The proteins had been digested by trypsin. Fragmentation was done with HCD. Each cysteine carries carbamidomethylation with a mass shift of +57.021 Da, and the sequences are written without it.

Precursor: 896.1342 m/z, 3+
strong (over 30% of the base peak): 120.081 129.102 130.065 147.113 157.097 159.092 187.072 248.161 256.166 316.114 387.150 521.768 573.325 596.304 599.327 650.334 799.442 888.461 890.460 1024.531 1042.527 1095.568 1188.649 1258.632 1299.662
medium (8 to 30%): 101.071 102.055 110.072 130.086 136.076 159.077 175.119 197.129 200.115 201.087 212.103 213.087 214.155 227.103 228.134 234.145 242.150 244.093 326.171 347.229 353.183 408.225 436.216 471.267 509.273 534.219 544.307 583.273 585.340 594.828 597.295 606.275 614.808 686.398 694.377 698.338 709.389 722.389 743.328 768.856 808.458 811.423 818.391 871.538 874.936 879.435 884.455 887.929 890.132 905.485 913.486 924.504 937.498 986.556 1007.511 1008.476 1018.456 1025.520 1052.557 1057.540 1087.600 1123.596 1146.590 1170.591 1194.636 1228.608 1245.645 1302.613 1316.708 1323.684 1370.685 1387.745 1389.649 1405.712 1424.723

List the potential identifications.
(+43.01)-RSALQSINEWAAQTTDGKLPEVTK
Confidence: high, 99%

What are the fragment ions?
ion	m/z
imm(Q)	101.071
imm(E)	102.055
y1-H2O	129.102
y1-NH3	130.086
y1	147.113
int. SA	159.077
imm(W)	159.092
b1	200.115
int. LQ-CO	214.155
int. PE	227.103
int. IN	228.134
int. LQ	242.150
int. NE	244.093
y2	248.161
int. PEV	326.171
y3	347.229
b4	471.267
b9++	521.768
y10++	544.307
y5	573.325
y11++	594.828
b5	599.327
b10++	614.808
y13++	694.377
b7	799.442
p-H2O+++	890.132
p-NH3+++	890.460
b8	913.486
y9	986.556
b9	1042.527
b19++	1057.540
y10	1087.600
b21++	1170.591
y11	1188.649
b10	1228.608
y12	1316.708
b12	1370.685
y13	1387.745

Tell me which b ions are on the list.
b1, b4, b5, b7, b8, b9, b10, b12, b19 and b21.

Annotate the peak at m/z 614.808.
m/z 614.808, ion b10++, the first 10 residues (RSALQSINEW), charge 2+.